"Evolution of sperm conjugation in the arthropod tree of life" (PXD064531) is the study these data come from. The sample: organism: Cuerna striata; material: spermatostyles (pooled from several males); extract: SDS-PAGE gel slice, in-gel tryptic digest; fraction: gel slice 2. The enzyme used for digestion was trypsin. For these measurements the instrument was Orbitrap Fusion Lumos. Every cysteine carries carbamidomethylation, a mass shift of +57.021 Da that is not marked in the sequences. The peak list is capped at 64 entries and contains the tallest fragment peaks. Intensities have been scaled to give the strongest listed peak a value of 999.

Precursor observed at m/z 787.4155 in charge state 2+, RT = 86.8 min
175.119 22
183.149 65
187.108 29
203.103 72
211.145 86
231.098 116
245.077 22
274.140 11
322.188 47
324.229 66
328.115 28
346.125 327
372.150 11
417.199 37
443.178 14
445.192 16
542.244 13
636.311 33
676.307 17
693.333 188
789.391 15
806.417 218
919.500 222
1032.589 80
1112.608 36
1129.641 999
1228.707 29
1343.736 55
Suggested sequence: TEDVPIIIGGQEFR (confidence 99%)
Modifications: none; Theoretical neutral mass: 1572.8148 Da; Intensity explained: 98%; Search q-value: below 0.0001; Protein: Multifunctional fusion protein (g.33760, A0A1B6GJ23); Protein positions: 66-79; Precursor neutral mass: 1572.816 Da
Fragment assignments: 175.119 -> y1, 183.149 -> internal-PI-CO, 203.103 -> a2, 211.145 -> internal-PI, 231.098 -> b2, 245.077 -> internal-ED, 322.188 -> y2, 324.229 -> internal-PII, 328.115 -> b3-H2O, 346.125 -> b3, 372.150 -> internal-GGQE, 417.199 -> a4, 445.192 -> b4, 542.244 -> b5, 636.311 -> y5, 676.307 -> y6-NH3, 693.333 -> y6, 789.391 -> y7-NH3, 806.417 -> y7, 919.500 -> y8, 1032.589 -> y9, 1112.608 -> y10-NH3, 1129.641 -> y10, 1228.707 -> y11, 1343.736 -> y12